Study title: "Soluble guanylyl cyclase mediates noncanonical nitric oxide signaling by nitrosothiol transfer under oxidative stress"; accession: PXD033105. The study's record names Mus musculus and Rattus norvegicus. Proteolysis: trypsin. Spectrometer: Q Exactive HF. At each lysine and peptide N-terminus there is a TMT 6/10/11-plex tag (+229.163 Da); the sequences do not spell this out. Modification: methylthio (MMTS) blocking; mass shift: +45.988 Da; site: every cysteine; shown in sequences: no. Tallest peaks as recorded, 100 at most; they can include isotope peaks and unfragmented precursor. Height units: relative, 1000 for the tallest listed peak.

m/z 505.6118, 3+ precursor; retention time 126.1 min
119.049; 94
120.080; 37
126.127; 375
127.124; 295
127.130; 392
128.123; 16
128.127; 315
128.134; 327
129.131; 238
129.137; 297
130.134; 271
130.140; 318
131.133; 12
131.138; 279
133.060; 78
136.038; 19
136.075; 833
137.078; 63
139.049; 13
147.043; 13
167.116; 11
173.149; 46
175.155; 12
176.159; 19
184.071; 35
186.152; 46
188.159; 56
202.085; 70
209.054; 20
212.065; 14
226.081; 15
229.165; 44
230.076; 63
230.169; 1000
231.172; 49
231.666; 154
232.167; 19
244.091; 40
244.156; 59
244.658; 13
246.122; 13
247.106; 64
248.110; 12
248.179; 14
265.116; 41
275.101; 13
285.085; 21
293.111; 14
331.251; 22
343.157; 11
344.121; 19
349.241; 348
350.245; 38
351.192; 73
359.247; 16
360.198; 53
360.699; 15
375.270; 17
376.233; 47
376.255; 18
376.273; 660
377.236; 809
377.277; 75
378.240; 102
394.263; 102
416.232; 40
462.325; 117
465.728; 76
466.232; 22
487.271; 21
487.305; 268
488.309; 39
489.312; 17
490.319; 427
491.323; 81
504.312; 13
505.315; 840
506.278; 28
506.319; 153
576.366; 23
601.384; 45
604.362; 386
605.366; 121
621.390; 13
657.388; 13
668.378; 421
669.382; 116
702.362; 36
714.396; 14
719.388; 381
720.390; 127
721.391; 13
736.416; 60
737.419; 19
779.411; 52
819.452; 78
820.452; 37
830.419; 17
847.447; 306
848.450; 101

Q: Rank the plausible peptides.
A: FINDQYEK
Certainty: 99%

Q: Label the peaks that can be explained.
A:
imm. F	120.080
tag reporter	126.127
tag reporter	127.124
tag reporter	127.130
tag reporter	128.123
tag reporter	128.127
tag reporter	128.134
tag reporter	129.131
tag reporter	129.137
tag reporter	130.134
tag reporter	130.140
tag reporter	131.133
tag reporter	131.138
imm. Y	136.075
imm. Y M+1	137.078
int(ND)	230.076
whole tag	230.169
whole tag M+1	231.172
int(DQ)	244.091
y2-H2O++	244.156
y2-H2O++ M+1	244.658
int(YE-CO)	265.116
int(YE-H2O)	275.101
int(YE)	293.111
int(IND)	343.157
a1+	349.241
a1+ M+1	350.245
y1-NH3+	359.247
y1+	376.273
b1+	377.236
y1+ M+1	377.277
b1+ M+1	378.240
a2+	462.325
y2-H2O+	487.305
y2-H2O+ M+1	488.309
y2-H2O+ M+2	489.312
b2+	490.319
b2+ M+1	491.323
a3+	576.366
b3+	604.362
b3+ M+1	605.366
y3+	668.378
y3+ M+1	669.382
b4-NH3+	702.362
b4+	719.388
b4+ M+1	720.390
b4+ M+2	721.391
y4-NH3+	779.411
a5+	819.452
a5+ M+1	820.452
b5-NH3+	830.419
b5+	847.447
b5+ M+1	848.450

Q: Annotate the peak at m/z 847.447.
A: m/z 847.447 represents b5+, namely the first 5 residues (FINDQ), charge 1+.

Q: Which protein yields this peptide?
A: Septin-9 (Septin9, Q80UG5, Mus musculus), residues 380 to 387; it is shared, with other genes numbering 2.

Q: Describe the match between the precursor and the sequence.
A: Computed m/z 505.6134, giving -3.1 ppm error.